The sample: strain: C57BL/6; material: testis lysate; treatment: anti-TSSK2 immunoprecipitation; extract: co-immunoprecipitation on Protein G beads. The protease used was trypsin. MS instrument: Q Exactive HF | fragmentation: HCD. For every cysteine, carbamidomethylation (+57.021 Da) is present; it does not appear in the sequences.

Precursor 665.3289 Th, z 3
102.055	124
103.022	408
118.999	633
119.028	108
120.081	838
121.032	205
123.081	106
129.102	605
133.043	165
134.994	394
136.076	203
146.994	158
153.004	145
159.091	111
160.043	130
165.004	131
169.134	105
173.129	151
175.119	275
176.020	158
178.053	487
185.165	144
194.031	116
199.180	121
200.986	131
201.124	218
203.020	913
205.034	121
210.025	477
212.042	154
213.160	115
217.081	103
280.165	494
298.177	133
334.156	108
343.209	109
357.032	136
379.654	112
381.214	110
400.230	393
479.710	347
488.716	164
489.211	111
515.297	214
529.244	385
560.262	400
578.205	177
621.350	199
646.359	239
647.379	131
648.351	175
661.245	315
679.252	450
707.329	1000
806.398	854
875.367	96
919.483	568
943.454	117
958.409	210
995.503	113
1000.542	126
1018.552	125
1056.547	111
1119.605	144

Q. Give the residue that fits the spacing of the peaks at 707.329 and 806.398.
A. Difference 99.069, in line with valine (V) (residue mass 99.068).

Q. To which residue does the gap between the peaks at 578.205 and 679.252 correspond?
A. Spacing 101.047 -> threonine (T), residue mass 101.048.

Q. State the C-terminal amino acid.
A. Arginine, written R.

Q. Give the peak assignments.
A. 175.119 = y1 +R, 343.209 = y3 +PA, 400.230 = y4 +G, 560.262 = y5 +C, 707.329 = y6 +F, 806.398 = y7 +V, 919.483 = y8 +L, 1018.552 = y9 +V, 1119.605 = y10 +T, 578.205 = b5, 679.252 = b6 +T, 661.245 = b6-H2O, 958.409 = b9-H2O, 133.043 = a1, 280.165 = VTP-H2O internal, 298.177 = VTP internal, 120.081 = imm F

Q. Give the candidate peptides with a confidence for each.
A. CCSAVTPVTVLVFCGPAR - 0.99

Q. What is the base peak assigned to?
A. The peak at m/z 707.329 comes from y6, that is, the last 6 residues (FCGPAR), charge 1+.

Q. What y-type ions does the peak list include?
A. y1, y3, y4, y5, y6, y7, y8, y9 and y10.